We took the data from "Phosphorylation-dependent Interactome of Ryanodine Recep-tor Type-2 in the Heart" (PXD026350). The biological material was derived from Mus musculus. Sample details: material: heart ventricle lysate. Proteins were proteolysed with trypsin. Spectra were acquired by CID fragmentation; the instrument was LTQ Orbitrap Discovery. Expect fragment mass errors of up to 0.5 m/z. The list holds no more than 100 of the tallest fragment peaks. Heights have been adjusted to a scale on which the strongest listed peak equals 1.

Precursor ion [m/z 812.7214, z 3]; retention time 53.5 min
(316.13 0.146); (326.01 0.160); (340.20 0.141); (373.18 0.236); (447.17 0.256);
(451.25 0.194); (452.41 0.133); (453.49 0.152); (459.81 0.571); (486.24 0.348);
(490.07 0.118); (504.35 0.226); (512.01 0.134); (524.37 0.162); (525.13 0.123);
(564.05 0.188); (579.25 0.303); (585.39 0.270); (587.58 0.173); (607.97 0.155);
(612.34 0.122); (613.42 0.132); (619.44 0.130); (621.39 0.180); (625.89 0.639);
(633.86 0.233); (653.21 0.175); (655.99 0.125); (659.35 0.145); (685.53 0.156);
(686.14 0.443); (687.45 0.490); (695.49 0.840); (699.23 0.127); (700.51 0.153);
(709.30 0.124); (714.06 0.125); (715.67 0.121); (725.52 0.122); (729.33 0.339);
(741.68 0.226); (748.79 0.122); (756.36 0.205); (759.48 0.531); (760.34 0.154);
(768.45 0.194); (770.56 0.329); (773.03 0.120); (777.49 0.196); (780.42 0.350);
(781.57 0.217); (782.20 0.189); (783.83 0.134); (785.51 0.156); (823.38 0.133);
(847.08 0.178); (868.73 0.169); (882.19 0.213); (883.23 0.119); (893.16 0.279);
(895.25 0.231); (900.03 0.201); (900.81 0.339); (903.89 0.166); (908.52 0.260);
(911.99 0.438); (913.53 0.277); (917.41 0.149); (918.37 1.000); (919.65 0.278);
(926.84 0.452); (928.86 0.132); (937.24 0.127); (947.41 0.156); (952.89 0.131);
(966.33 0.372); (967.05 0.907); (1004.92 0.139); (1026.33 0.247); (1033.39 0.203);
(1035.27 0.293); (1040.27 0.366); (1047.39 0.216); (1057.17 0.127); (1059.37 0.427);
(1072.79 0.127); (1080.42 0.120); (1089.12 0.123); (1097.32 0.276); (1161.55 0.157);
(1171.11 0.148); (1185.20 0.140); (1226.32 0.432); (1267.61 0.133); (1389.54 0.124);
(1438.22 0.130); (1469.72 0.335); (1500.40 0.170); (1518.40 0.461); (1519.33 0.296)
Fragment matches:
918.37  y8
459.81  y8^2+
1047.39  y9 +E
1267.61  y11 +GY
911.99  b7
1040.27  b8 +Q
1226.32  b10 +EG
1389.54  b11 +Y
695.49  b11^2+
1518.40  b12 +E
759.48  b12^2+
917.41  b15^2+ +PFA
967.05  b16^2+ +V
564.05  b4-H2O
686.14  b11-H2O^2+
1519.33  b12 isotope
Matches:
  [+57.0215]-YFTIC[+57.0215]GLQEGYEPFAVNTNR - 0.30